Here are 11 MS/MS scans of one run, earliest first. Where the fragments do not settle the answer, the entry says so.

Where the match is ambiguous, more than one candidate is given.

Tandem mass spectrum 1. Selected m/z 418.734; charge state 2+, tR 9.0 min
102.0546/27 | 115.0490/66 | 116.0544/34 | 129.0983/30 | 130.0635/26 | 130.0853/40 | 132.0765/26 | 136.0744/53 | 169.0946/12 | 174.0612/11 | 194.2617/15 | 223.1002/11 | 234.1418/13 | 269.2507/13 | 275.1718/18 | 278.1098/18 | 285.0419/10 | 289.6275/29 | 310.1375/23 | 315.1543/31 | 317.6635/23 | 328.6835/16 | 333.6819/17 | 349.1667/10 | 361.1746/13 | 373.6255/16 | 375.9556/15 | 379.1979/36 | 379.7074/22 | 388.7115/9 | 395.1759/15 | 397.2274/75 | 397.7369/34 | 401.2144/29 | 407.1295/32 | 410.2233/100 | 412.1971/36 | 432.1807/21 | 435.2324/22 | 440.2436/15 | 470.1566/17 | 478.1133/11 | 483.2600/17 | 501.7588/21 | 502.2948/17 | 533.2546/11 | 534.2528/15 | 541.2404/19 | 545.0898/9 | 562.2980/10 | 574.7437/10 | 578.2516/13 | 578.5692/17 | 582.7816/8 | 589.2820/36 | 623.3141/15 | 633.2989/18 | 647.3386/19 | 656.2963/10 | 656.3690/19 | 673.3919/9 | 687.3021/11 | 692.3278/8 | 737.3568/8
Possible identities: {"YK[+43.0058]NIGAK": "less likely"}
Fragment ions:
410.2233,precursor-NH3²⁺
136.0744,imm Y
130.0853,y1-NH3
432.1807,b3-NH3
656.3690,y6-NH3
275.1718,y3
502.2948,y5
328.6835,y6-NH3²⁺
562.2980,b4
673.3919,y6

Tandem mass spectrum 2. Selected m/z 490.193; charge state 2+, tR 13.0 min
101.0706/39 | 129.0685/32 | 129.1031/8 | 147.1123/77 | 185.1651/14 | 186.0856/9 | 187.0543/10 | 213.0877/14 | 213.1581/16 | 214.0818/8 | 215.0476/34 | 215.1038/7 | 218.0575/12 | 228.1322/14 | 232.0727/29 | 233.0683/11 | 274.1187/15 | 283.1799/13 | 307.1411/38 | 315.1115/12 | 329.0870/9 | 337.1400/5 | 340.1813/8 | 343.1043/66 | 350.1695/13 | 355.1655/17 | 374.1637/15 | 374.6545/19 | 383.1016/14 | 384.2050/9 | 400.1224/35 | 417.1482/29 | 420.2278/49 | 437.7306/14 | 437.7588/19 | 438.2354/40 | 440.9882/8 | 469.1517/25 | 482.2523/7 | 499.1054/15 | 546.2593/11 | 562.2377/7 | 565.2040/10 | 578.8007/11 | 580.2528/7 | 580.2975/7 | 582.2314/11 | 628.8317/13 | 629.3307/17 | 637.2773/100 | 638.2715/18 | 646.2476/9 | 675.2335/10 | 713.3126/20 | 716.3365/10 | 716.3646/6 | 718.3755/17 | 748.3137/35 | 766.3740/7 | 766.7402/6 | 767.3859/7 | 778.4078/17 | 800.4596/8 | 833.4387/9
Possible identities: {"C[+57.0215]AQ[-17.0265]GC[+57.0215]IC[+57.0215]K": "more likely than not"}
Fragment ions:
637.2773,y5
147.1123,y1
343.1043,b3
420.2278,y3
307.1411,y2
400.1224,b4
748.3137,y6
232.0727,b2
374.6545,y6²⁺
274.1187,internal-C[+57.0215]I
383.1016,b4-NH3
315.1115,a3
218.0575,internal-GC[+57.0215]
329.0870,internal-Q[-17.0265]GC[+57.0215]
580.2528,y4

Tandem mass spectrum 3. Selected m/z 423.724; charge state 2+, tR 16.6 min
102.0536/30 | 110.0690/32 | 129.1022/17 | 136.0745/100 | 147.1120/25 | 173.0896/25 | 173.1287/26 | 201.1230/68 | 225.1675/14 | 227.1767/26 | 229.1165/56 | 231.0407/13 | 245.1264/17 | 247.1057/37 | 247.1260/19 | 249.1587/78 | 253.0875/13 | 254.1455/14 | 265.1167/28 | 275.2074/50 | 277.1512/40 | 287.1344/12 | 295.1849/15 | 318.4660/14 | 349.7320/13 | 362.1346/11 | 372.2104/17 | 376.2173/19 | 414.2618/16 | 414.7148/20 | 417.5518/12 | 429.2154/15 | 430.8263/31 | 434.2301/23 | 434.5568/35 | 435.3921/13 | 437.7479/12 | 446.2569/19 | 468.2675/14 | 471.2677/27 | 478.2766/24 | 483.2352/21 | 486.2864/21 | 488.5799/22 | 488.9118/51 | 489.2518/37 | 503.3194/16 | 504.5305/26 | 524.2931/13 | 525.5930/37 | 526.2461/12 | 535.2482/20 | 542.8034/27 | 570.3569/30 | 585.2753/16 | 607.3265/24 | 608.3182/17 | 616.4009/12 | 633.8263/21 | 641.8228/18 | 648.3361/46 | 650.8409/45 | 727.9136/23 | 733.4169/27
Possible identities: {"C[+39.9949]SLIDKK": "about even"}
Fragment ions:
275.2074,y2
147.1120,y1
486.2864,y4-NH3
414.7148,precursor-H2O²⁺
129.1022,y1-H2O
503.3194,y4
231.0407,b2
616.4009,y5

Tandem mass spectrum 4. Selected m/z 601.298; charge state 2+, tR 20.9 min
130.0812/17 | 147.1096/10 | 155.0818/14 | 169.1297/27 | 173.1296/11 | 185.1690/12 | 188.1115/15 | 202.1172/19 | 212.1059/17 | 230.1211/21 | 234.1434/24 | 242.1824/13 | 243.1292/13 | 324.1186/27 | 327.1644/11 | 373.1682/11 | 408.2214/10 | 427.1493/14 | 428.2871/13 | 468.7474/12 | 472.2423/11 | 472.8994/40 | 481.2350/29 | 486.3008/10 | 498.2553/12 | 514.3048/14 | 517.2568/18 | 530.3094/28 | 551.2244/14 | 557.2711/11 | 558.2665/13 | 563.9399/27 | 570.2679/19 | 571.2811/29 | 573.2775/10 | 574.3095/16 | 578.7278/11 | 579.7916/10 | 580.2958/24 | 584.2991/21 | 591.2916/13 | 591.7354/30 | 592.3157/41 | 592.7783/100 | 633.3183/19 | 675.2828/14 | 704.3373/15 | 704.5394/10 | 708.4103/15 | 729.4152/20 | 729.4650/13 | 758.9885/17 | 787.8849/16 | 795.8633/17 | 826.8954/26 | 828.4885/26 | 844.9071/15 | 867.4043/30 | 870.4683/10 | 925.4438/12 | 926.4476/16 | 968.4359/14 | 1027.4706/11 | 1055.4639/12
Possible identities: {"[+43.0058]-REDIFYTSK": "less likely"}
Fragment ions:
592.7783,precursor-NH3²⁺
867.4043,b6
481.2350,y4-NH3
234.1434,y2
704.3373,b5
427.1493,b3-NH3
968.4359,b7
1055.4639,b8
498.2553,y4
557.2711,b4

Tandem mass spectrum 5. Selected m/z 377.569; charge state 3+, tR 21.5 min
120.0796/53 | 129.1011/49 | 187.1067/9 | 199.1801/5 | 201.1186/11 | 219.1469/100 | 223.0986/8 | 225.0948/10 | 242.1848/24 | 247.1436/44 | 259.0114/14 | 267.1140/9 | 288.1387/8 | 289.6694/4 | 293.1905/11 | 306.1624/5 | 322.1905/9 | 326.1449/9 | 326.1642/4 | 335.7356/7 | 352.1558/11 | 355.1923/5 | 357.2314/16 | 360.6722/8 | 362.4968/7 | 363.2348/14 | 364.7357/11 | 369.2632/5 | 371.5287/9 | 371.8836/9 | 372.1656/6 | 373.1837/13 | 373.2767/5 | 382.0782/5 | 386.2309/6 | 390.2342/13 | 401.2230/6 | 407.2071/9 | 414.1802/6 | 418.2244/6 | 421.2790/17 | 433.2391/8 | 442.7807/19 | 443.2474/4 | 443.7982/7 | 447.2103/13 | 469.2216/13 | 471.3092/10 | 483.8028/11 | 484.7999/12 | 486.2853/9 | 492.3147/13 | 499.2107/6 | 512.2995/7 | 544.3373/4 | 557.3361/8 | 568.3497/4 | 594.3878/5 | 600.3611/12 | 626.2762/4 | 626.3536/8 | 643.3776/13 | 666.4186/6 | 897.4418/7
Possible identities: {"FVIKPIDK[+43.0058]K": "more likely than not", "FVIKPIDKK[+43.0058]": "less likely"}
The peaks do not settle the modification site.
Fragment ions, assuming the first:
219.1469,a2
120.0796,imm F
129.1011,y1-H2O
247.1436,b2
442.7807,y7²⁺
492.3147,y8²⁺
643.3776,y5
293.1905,b5²⁺
483.8028,y8-NH3²⁺
322.1905,y5²⁺
626.3536,y5-NH3
433.2391,y3
568.3497,b5-NH3

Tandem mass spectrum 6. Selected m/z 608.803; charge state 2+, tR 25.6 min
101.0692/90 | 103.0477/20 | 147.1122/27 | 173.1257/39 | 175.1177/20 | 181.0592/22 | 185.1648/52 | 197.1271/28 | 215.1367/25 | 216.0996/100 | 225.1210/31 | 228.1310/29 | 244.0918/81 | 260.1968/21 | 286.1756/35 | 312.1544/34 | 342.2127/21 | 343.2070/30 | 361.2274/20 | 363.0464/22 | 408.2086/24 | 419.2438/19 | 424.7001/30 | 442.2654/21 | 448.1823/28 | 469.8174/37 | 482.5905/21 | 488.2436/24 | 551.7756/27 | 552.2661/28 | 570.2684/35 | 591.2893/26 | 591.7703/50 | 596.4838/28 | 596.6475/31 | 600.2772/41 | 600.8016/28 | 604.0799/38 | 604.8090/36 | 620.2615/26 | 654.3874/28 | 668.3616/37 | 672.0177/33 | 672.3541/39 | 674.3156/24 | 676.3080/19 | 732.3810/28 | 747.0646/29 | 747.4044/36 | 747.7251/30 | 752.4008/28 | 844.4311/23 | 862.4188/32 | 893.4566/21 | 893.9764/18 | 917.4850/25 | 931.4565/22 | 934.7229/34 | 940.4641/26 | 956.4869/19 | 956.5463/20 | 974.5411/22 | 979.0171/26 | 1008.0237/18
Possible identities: {"NEGFDLLHSGK": "highly likely"}
Chemical formula: C53H81N15O18
Backbone bonds with an ion: 5 of 10
Fragment ions:
216.0996,a2
244.0918,b2
600.2772,precursor-NH3²⁺
752.4008,y7-NH3
654.3874,y6
448.1823,b4
147.1122,y1
551.7756,y10²⁺
956.4869,y9-NH3

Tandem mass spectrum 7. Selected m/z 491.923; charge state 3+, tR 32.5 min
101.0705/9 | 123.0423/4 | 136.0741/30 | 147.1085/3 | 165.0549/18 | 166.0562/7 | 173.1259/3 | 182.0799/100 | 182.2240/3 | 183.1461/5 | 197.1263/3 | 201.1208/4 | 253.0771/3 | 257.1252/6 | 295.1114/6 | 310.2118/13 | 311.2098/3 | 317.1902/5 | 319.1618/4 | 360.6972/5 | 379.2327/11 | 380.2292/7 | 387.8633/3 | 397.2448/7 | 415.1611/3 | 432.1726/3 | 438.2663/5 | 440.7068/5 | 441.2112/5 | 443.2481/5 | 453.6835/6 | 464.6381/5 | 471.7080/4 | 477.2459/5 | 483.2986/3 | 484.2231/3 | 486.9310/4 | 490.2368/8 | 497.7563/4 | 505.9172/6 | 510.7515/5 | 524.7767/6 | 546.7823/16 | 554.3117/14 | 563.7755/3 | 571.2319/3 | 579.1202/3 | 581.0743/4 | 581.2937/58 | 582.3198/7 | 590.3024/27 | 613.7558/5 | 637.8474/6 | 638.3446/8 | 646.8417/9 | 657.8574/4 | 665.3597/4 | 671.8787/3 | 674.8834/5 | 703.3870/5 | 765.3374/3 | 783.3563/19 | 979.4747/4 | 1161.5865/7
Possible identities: {"MYHHTIPVISLY": "almost certain"}
Chemical formula: C70H104N16O17S
Backbone bonds with an ion: 8 of 11
Fragment ions:
182.0799,y1
581.2937,b10-H2O²⁺
136.0741,imm Y
590.3024,b10²⁺
783.3563,b6
546.7823,b9²⁺
310.2118,internal-IPV
646.8417,b11²⁺
490.2368,b8²⁺
1161.5865,b10-H2O
397.2448,internal-PVIS
295.1114,b2
441.2112,b7²⁺ 13C
440.7068,b7²⁺
979.4747,b8
201.1208,internal-IS
173.1259,internal-IS-CO
432.1726,b3
765.3374,b6-H2O
197.1263,internal-PV

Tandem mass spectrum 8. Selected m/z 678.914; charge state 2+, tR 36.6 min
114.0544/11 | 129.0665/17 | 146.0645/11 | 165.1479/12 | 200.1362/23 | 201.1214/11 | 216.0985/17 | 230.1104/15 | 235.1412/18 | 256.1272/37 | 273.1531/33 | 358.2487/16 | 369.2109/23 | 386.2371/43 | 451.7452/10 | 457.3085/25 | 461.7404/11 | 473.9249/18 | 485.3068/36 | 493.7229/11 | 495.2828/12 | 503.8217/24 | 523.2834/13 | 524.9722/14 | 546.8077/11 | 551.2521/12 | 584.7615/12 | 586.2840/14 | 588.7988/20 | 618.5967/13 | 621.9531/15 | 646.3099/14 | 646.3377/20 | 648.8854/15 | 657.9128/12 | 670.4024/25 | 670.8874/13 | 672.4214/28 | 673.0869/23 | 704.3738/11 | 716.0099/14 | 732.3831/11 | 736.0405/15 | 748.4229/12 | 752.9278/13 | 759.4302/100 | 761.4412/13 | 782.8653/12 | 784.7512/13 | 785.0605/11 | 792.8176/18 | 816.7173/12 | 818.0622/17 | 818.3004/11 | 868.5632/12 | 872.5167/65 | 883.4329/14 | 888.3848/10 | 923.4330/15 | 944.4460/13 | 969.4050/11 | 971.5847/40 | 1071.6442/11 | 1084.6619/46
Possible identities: {"[+43.0058]-TKLVLPSLISSR": "less likely", "TK[+43.0058]LVLPSLISSR": "less likely"}
The peaks do not settle the modification site.
Fragment ions, assuming the first:
759.4302,y7
872.5167,y8
1084.6619,y10
386.2371,b3
971.5847,y9
256.1272,b2-NH3
485.3068,b4
273.1531,b2
670.4024,precursor-NH3²⁺
457.3085,a4
369.2109,b3-NH3
358.2487,a3

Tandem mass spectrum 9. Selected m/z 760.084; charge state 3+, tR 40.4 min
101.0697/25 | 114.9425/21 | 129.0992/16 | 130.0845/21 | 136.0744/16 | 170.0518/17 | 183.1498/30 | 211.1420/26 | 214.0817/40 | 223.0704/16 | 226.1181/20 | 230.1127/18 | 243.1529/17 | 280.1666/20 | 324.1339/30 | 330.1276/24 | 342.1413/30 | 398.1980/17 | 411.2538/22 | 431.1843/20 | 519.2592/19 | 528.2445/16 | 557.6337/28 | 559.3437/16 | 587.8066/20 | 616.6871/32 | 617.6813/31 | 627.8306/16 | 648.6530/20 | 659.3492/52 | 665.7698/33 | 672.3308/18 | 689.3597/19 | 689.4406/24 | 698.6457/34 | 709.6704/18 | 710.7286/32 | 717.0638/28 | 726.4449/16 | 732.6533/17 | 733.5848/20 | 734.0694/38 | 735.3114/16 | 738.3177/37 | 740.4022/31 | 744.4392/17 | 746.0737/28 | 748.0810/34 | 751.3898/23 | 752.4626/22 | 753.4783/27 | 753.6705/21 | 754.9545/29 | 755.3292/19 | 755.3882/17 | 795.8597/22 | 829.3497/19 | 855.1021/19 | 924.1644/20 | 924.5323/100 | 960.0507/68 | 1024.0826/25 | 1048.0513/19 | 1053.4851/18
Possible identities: {"[+43.0058]-STQAPLIIRPDSGNPLDTVLK": "about even"}
Fragment ions:
924.5323,y17²⁺
960.0507,y18²⁺
214.0817,b2-H2O
342.1413,b3-H2O
1024.0826,y19²⁺
101.0697,imm Q
130.0845,y1-NH3
431.1843,b4
528.2445,b5

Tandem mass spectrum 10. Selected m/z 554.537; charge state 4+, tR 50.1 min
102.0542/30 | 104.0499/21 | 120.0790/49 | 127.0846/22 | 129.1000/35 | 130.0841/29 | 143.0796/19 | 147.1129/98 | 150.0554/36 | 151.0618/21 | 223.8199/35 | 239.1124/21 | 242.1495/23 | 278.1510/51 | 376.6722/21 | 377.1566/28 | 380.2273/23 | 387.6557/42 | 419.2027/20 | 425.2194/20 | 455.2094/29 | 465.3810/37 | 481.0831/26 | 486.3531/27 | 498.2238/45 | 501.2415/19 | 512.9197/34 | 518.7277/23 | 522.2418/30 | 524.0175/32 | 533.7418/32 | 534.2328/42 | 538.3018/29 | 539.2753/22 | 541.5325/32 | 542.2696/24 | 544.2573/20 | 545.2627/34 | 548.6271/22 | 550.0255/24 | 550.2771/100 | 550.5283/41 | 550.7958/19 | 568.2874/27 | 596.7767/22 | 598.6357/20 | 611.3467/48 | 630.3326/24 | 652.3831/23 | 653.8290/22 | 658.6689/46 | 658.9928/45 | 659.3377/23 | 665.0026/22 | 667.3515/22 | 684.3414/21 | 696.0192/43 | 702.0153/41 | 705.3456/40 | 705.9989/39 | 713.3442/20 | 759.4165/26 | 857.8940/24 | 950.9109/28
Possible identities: {"LQLETEIEALKEELLFMK plus a potassium ion in place of a proton (+37.956 Da), site not determined": "about even"}
Fragment ions:
550.2771,precursor-NH3⁴⁺
147.1129,y1
278.1510,y2
120.0790,imm F
611.3467,y10²⁺
658.6689,y16³⁺
550.5283,precursor-NH3⁴⁺ 13C
129.1000,y1-H2O
102.0542,imm E
522.2418,b4
538.3018,y4
130.0841,y1-NH3
550.0255,precursor-H2O⁴⁺
242.1495,b2
667.3515,y11-NH3²⁺
653.8290,b11²⁺
104.0499,imm M
425.2194,y3

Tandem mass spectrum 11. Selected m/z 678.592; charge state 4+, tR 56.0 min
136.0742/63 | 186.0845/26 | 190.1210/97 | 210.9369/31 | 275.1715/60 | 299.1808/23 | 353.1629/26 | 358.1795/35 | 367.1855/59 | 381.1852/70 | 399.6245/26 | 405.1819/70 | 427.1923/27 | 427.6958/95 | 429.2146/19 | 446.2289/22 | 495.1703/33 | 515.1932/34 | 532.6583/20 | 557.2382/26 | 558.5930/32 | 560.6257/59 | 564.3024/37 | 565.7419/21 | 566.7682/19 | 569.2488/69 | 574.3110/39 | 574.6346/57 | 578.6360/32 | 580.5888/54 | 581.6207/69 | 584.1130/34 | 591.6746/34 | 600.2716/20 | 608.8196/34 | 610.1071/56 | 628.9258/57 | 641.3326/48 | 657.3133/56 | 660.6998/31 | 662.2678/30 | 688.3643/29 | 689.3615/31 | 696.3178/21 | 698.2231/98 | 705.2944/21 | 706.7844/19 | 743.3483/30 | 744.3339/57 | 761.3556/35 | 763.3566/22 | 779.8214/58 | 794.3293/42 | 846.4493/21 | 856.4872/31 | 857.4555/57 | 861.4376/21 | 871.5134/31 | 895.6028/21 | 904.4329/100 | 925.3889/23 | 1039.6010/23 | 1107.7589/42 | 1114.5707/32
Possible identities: {"QEFGWLIPMLMSYPLSEGQLDQK as its M+1 isotope": "more likely than not"}
Fragment ions:
904.4329,y8
405.1819,b3
136.0742,imm Y
275.1715,y2
744.3339,b6-NH3
761.3556,b6
1114.5707,y10
689.3615,y6 13C
743.3483,b6-H2O
688.3643,y6

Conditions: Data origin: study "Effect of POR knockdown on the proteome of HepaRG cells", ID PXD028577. Material from Homo sapiens was analysed. The sample: strain: HepaRG; material: differentiated HepaRG cells; genotype: vector control. The peptides come from proteins digested with trypsin. Mass spectrometer used: 6550 iFunnel Q-TOF LC/MS.